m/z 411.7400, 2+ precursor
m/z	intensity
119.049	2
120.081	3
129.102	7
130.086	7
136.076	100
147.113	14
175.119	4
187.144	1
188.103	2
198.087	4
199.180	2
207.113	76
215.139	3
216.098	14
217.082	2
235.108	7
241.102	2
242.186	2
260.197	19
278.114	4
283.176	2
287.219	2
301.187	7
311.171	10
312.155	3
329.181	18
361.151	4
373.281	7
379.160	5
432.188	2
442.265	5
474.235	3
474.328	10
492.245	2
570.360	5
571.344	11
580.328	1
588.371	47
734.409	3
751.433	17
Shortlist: {"AYNTLIK": "99%"}
Modified residues: none
Formula: C38H63N9O11
Intensity explained: 92%
Cleavages seen: 6 of 6
Explained peaks: 147.113 y_1 | 260.197 y_2 | 373.281 y_3 | 474.328 y_4 | 588.371 y_5 | 751.433 y_6 | 235.108 b_2 | 129.102 y_1-H2O | 130.086 y_1-NH3 | 242.186 y_2-H2O | 570.360 y_5-H2O | 571.344 y_5-NH3 | 734.409 y_6-NH3 | 432.188 b_4-H2O | 207.113 a_2 | 187.144 internal-TL-CO | 188.103 internal-NT-CO | 198.087 internal-NT-H2O | 215.139 internal-TL | 216.098 internal-NT | 278.114 internal-YN | 311.171 internal-NTL-H2O | 329.181 internal-NTL | 361.151 internal-YNT-H2O | 379.160 internal-YNT | 442.265 internal-NTLI | 492.245 internal-YNTL | 136.076 imm(Y)

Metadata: Sample from Homo sapiens. Sample conditions: material: right atrium biopsy; clinical group: mitral valve regurgitation; fraction: 1. The enzyme used for digestion was trypsin. Instrument: Q Exactive; fragmentation: HCD.